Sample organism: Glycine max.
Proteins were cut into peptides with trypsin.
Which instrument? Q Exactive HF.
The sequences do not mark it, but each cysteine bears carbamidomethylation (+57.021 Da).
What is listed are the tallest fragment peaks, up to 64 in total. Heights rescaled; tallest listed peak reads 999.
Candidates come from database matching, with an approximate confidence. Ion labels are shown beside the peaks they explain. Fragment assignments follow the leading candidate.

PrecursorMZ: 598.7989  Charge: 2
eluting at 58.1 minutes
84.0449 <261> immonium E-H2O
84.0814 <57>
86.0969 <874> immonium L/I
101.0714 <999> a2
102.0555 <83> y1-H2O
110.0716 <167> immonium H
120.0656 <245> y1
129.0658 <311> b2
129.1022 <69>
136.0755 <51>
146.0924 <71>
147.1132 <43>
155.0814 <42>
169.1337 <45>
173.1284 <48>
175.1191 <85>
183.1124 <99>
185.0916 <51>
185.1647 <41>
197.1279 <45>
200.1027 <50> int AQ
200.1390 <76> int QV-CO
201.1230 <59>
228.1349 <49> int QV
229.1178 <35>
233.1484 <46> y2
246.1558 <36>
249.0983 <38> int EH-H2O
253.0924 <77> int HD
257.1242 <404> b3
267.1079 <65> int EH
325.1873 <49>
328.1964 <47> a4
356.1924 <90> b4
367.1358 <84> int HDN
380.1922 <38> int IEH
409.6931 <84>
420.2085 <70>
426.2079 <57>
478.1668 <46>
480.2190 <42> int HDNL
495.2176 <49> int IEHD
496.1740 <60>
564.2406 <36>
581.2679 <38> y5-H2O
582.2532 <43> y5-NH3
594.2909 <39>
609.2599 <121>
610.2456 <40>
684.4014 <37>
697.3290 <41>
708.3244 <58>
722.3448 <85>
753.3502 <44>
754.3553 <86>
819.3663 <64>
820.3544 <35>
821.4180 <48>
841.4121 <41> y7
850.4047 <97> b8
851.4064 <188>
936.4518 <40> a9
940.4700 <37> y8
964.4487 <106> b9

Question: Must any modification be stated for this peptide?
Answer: None to report.

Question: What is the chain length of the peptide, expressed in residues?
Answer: The peptide is 11 residues long.

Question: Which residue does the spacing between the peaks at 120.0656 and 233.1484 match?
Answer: The difference is 113.0828, which corresponds to leucine or isoleucine (L/I), residue mass 113.0841.

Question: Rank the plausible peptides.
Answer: GAQVIEHDNLT [0.99]

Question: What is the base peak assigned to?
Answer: Peak at m/z 101.0714, assigned a2: the first 2 residues (GA), charge 1+, minus CO.